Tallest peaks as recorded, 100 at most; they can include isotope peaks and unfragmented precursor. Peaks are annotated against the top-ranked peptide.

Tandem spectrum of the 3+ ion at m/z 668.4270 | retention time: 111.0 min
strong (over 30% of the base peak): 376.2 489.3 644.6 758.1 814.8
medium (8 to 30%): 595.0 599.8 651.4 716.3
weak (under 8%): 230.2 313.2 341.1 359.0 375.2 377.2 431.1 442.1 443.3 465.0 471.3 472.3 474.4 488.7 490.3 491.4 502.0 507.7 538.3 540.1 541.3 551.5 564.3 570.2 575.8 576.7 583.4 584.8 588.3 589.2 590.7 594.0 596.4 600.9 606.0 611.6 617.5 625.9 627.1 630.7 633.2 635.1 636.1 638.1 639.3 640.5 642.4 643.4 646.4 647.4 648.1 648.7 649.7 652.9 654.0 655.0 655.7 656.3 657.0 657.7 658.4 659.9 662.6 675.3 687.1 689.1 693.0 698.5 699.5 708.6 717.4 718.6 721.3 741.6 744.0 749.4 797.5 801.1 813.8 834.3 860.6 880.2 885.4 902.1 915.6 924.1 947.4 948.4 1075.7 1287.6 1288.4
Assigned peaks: 376.2 -> y1; 489.3 -> y2; 588.3 -> y3; 716.3 -> y4; 642.4 -> y9++; 474.4 -> b6++; 538.3 -> b7++; 595.0 -> b8++; 644.6 -> b9++; 708.6 -> b10++; 758.1 -> b11++; 814.8 -> b12++; 662.6 -> p-H2O+++; 377.2 -> y1 isotope; 490.3 -> y2 isotope; 589.2 -> y3 isotope; 717.4 -> y4 isotope
Peptide call: (tmt)-LSQYLIQLVQVLK(tmt)
Probability: 0.50
Runners-up: (tmt)-LSQYLLQLVQVLK(tmt), 0.50
The I/L forms fit the peaks equally well.
Neutral mass: 2002.259 Da

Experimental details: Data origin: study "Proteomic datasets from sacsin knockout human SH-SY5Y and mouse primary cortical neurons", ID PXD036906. The biological material was derived from Mus musculus. Enzyme: trypsin. Fragmented by CID. Fragment m/z values are accurate only to about 0.5.